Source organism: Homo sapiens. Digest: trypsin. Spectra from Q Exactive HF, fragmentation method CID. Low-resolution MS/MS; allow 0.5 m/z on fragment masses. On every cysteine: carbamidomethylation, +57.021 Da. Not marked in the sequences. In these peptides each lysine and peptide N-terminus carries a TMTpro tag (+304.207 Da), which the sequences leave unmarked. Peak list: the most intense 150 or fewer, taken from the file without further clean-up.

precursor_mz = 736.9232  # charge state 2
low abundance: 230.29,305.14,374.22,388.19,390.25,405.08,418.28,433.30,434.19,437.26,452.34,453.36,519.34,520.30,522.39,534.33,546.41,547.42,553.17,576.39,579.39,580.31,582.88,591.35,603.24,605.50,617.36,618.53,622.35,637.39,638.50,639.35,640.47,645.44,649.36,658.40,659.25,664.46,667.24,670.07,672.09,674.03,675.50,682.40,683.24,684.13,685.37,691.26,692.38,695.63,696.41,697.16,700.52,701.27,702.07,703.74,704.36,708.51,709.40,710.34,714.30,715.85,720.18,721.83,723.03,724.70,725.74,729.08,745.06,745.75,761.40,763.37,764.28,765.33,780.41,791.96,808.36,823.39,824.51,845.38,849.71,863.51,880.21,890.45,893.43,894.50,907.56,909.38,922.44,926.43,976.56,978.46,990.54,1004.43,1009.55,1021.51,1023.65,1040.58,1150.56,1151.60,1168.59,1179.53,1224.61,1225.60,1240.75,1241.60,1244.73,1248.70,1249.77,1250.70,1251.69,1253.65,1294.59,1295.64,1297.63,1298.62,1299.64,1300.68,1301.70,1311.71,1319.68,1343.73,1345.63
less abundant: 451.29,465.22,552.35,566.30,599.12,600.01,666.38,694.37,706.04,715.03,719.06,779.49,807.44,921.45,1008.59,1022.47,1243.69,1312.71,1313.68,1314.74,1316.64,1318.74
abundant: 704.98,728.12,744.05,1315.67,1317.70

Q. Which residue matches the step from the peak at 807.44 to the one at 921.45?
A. The peaks are 114.01 apart, matching asparagine (N) with residue mass 114.04.

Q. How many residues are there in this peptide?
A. Number of residues: 7.

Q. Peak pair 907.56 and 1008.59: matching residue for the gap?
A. Between the peaks lies a gap of 101.03, matching threonine (T), for which the residue mass is 101.05.

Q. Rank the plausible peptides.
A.
* CTQLNTK (prob. 99%)

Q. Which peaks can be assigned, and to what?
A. 451.29 y1, 552.35 y2, 779.49 y4, 907.56 y5, 1008.59 y6, 465.22 b1, 566.30 b2, 694.37 b3, 807.44 b4, 921.45 b5, 1022.47 b6, 433.30 y1-H2O, 890.45 y5-NH3, 666.38 y3 or a3, 728.12 p-H2O(2+), 434.19 y1-H2O isotope, 452.34 y1 isotope, 553.17 y2 isotope, 780.41 y4 isotope, 808.36 b4 isotope, 922.44 b5 isotope, 1009.55 y6 isotope, 1023.65 b6 isotope

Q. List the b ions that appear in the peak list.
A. b1, b2, b3, b4, b5 and b6.

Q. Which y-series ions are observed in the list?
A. y1, y2, y4, y5 and y6.

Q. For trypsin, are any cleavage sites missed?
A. No.